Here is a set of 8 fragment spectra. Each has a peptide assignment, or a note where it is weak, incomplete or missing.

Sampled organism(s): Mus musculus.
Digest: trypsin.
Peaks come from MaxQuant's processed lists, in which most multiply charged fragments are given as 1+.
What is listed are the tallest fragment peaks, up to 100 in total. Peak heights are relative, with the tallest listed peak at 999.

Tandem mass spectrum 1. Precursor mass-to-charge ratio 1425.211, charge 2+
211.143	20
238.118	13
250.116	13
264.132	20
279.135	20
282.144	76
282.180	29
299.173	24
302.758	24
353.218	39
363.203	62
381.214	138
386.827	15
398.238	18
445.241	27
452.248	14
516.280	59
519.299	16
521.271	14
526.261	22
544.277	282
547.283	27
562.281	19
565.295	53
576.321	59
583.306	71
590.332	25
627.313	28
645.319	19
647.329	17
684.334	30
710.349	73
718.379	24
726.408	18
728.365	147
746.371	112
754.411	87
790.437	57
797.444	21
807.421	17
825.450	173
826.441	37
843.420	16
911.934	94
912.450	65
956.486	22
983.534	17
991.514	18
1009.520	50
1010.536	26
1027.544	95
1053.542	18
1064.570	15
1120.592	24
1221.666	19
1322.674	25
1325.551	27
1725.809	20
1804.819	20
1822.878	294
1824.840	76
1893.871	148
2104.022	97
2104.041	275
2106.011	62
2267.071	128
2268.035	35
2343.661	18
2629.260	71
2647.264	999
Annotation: -
Rank 1: unassigned

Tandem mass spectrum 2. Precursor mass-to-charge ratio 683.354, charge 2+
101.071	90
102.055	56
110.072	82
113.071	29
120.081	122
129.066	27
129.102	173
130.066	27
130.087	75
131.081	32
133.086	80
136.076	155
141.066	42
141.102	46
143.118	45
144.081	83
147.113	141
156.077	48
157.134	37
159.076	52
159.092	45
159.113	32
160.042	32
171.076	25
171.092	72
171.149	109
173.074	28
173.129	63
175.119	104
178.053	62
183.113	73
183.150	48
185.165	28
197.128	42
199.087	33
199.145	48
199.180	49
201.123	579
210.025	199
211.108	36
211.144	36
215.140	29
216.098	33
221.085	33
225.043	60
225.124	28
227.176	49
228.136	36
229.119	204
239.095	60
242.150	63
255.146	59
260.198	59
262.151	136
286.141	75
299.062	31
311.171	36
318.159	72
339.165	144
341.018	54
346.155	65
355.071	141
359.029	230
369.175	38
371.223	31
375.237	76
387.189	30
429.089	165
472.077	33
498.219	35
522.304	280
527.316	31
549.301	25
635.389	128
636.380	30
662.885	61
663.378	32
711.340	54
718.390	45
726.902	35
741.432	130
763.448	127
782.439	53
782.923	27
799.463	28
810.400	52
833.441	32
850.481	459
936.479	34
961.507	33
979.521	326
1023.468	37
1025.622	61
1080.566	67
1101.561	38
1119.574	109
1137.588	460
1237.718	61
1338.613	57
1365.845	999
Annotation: -
Rank 1: no peptide assigned

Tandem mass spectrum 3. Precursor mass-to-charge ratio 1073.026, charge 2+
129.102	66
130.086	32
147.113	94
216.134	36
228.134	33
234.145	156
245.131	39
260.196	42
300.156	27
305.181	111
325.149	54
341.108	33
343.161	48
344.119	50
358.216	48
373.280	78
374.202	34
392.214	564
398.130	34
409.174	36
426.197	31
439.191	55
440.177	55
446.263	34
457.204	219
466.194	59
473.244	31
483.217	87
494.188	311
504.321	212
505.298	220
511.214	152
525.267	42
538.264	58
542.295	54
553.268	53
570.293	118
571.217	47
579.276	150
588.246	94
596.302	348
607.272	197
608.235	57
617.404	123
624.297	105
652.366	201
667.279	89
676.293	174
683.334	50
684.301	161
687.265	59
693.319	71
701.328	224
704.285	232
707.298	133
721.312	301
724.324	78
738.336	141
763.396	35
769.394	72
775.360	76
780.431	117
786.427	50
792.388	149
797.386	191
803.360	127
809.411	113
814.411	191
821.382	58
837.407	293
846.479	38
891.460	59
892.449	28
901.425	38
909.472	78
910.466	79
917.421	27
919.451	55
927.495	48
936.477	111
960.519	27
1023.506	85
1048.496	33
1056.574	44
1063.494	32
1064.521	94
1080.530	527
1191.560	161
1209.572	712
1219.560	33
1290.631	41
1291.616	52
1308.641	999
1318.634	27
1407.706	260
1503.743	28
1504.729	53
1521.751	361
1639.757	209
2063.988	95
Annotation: y1 +K 147.113 | y2 +S 234.145 | y3 +A 305.181 | y4 +S 392.214 | y5 +I 505.298 | y6 +F 652.366 | y7 +Q 780.431 | y8 +E 909.472 | y9 +N 1023.506 | y10 +G 1080.530 | y11 +E 1209.572 | y12 +V 1308.641 | y13 +V 1407.706 | y14 +N 1521.751 | b3 +LGE 300.156 | b5 +D(-h2o)N 511.214 | b6 +I 624.297 | b7 +N 738.336 | b8 +V 837.407 | b9 +V 936.477 | y1-18 129.102 | y1-17 130.086 | y2-18 216.134 | y4-18 374.202 | y7-17 763.396 | y8-18 891.460 | y10-17 1063.494 | y11-18 1191.560 | y12-18 1290.631 | y12-17 1291.616 | y14-18 1503.743 | y14-17 1504.729 | y15-17^2+ 809.411 | b5-17 494.188 | b6-17 607.272 | b7-17 721.312 | b9-17 919.451 | b10-17 1048.496 | b12-17 1219.560 | a5 483.217 | a6 596.302 | parent-17^2+ 1064.521 | internal NI 228.134 | internal D(-h2o)NI 325.149 | internal ED(-h2o)N 341.108 | internal GED(-h2o)N 398.130 | internal D(-h2o)NIN 439.191
Rank 1: LGED(-h2o)NINVVEGNEQFISASK
ID confidence: fairly high
Other candidates: none
Modifications: dehydration on D4
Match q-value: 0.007
From protein: Serine protease 1 (PRSS1, P00760)

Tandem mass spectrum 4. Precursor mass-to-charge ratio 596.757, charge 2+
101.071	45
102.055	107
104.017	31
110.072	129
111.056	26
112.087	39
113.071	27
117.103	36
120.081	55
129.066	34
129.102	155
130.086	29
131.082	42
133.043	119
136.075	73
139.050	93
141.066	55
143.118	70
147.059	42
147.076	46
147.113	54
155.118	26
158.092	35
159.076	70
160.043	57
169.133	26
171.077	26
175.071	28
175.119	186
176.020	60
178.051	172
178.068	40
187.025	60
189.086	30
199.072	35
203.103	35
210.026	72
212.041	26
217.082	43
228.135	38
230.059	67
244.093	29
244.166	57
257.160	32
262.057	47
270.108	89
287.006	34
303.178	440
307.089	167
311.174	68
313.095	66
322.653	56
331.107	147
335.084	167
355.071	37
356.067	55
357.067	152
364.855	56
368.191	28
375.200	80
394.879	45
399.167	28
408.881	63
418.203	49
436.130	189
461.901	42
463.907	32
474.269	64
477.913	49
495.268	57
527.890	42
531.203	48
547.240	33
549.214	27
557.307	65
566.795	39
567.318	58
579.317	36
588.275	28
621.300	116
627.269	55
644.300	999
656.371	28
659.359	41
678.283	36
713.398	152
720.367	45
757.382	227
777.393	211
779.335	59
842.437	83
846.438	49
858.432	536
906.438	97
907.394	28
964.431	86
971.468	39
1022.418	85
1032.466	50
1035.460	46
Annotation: y1 +R 175.119 | y2 +Q 303.178 | y3 +D 418.203 | y4 +E 547.240 | y5 +P 644.300 | y5^2+ 322.653 | y6 +L 757.382 | y7 +T 858.432 | y8 +C(pam) 1032.466 | b2 +C(cam)C(pam) 335.084 | b3 +T 436.130 | b4 +L 549.214 | y1-17 158.092 | y5-17 627.269 | b4-18 531.203 | a1 133.043 | a2 307.089 | internal DQ 244.093 | imm. Q 101.071 | imm. E 102.055 | imm. R-17 112.087
Rank 1: C(cam)C(pam)TLPEDQR
ID confidence: fairly high
Other candidates: none
Modifications: carbamidomethylation on C1 and propionamide on C2
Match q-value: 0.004
From protein: Albumin (Alb, P07724)

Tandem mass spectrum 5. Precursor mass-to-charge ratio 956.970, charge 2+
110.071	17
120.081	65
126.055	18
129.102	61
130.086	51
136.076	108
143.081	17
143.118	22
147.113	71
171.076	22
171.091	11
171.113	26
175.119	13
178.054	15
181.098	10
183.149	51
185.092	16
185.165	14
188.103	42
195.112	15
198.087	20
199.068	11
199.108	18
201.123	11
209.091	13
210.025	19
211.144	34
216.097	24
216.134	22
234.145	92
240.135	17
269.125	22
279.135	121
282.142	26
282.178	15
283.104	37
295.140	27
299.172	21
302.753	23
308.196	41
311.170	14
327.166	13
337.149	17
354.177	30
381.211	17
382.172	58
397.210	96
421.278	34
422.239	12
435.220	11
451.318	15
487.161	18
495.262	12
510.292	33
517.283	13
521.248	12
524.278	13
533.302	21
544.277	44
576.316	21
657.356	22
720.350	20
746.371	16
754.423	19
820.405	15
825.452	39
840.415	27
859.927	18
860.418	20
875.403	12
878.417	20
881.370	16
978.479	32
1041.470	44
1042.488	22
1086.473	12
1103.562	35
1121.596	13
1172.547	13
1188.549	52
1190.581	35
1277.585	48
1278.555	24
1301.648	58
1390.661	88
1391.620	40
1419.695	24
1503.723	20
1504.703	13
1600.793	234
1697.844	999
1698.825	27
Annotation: y1 +K 147.113 | y2 +S 234.145 | y3 +Y 397.210 | y4 +L 510.292 | y5 +F 657.356 | y8 +GTY 978.479 | y11 +DSD(-h2o) 1277.585 | y12 +L 1390.661 | y13 +I 1503.723 | y14 +P 1600.793 | y15 +P 1697.844 | b2 +NT 216.097 | y1-18 129.102 | y1-17 130.086 | y2-18 216.134 | y15-18^2+ 840.415 | b2-18 198.087 | b2-17 199.068 | b3-18 295.140 | b8-18 820.405 | a2 188.103 | internal TP-28 171.113 | internal TP-18 181.098 | internal PI-28 183.149 | internal PP 195.112 | internal TP 199.108 | internal PI 211.144 | internal PPI 308.196 | internal PPIL 421.278 | imm. F 120.081 | imm. Y 136.076
Rank 1: NTPPILDSD(-h2o)GTYFLYSK
ID confidence: very low
Other candidates: NTPPILD(-h2o)SDGTYFLYSK - very low; NTPPILDS(-h2o)DGTYFLYSK - very low; NTPPILDSDGT(-h2o)YFLYSK - very low

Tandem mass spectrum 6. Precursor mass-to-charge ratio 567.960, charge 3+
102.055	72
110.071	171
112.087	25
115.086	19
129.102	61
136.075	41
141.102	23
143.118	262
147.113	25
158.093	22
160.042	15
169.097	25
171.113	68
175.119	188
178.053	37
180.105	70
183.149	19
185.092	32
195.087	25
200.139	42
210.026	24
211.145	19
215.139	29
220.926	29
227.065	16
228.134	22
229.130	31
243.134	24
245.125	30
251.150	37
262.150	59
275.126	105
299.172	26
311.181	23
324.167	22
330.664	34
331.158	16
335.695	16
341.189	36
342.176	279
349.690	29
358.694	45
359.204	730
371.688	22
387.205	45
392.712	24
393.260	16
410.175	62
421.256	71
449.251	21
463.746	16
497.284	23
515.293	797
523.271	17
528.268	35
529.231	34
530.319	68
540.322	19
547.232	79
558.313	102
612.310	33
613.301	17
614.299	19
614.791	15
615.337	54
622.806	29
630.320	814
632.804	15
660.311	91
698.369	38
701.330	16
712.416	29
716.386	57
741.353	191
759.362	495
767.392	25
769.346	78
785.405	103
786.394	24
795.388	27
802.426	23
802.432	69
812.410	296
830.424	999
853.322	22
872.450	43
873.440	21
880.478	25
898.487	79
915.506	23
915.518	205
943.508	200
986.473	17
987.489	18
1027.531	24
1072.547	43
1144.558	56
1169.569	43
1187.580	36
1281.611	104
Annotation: y1 +R 175.119 | y2 +S 262.150 | y3 +P 359.204 | y3^2+ 180.105 | y5 +GV 515.293 | y6 +D 630.320 | y7 +E 759.362 | y8 +L 872.450 | y11 +GTN 1144.558 | y12 +H 1281.611 | b2 +GL 171.113 | b4 +IH 421.256 | b5 +H 558.313 | b6 +G 615.337 | b7 +T 716.386 | b7^2+ 358.694 | b8 +N 830.424 | b9 +L 943.508 | b10 +E 1072.547 | b11 +D 1187.580 | b12^2+ +G 622.806 | y1-17 158.093 | y2-17 245.125 | y3-18 341.189 | y3-17 342.176 | y5-18 497.284 | y6-18 612.310 | y7-18 741.353 | y12-17^2+ 632.804 | y13-17^2+ 701.330 | b7-18 698.369 | b7-18^2+ 349.690 | b8-18 812.410 | b9-17^2+ 463.746 | b10-17^2+ 528.268 | b11-18 1169.569 | a2 143.118 | a4 393.260 | a5 530.319 | a8 802.432 | a9 915.518 | internal PS 185.092 | internal HG 195.087 | internal NL-28 200.139 | internal LE-28 215.139 | internal NL 228.134 | internal LE 243.134 | internal IH 251.150 | internal HH 275.126 | internal HGTN 410.175 | imm. E 102.055 | imm. H 110.071 | imm. R-17 112.087
Rank 1: GLIHHGTNLEDGVPSR
ID confidence: medium
Other candidates: none

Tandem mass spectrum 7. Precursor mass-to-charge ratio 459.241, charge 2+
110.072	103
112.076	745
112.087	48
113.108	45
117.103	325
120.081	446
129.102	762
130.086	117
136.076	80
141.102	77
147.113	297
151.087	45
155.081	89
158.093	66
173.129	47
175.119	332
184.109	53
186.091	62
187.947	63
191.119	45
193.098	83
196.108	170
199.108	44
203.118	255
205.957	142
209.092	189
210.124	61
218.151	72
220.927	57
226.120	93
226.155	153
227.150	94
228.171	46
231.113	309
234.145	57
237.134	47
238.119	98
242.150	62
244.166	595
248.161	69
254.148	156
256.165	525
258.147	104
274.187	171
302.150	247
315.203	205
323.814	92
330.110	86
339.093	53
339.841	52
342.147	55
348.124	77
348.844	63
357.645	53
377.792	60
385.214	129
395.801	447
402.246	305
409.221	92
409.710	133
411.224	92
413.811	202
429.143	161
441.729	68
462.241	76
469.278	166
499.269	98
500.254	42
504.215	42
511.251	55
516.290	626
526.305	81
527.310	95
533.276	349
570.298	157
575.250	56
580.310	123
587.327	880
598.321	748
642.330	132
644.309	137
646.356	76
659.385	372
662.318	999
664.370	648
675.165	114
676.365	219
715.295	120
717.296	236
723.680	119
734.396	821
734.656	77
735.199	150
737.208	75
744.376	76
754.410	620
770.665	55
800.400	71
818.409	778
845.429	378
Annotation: -
Rank 1: unknown

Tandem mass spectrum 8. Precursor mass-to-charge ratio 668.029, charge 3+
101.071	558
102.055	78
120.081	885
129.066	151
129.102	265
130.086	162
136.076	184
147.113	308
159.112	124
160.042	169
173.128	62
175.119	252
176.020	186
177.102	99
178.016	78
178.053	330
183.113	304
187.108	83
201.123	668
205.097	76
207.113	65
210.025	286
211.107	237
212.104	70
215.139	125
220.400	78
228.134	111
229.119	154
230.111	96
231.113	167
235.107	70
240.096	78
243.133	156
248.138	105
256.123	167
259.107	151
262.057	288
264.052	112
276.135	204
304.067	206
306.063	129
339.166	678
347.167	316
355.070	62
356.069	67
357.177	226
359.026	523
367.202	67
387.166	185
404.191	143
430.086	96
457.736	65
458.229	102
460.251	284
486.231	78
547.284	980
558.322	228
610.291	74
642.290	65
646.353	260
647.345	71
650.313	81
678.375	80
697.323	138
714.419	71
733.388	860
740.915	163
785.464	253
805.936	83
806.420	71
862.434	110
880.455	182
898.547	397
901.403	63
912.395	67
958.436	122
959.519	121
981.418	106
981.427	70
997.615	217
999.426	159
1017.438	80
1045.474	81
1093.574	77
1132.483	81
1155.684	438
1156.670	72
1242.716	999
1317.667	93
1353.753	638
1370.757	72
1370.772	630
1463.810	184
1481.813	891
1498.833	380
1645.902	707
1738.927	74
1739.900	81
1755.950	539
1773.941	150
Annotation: y1 +K 147.113 | y6 558.322 | y7 +R 714.419 | y8 +A 785.464 | y9 +L 898.547 | y10 +V 997.615 | y12 +GT 1155.684 | y13 +S 1242.716 | y14 +Q 1370.772 | y15 +Q 1498.833 | y16 +F 1645.902 | b2 +EV 229.119 | b3 +Q 357.177 | y1-18 129.102 | y1-17 130.086 | y14-17 1353.753 | y15-17 1481.813 | y15-18^2+ 740.915 | y17-18 1755.950 | b2-18 211.107 | b3-18 339.166 | b4-18 486.231 | a1 102.055 | a2 201.123 | internal GA 129.066 | internal SV-28 159.112 | internal SV 187.108 | internal VQ 228.134 | internal QF-28 248.138 | internal QF 276.135 | internal QFQ 404.191 | imm. Q 101.071 | imm. F 120.081
Rank 1: EVQFQQSGTVLARPGASVK
ID confidence: medium
Other candidates: none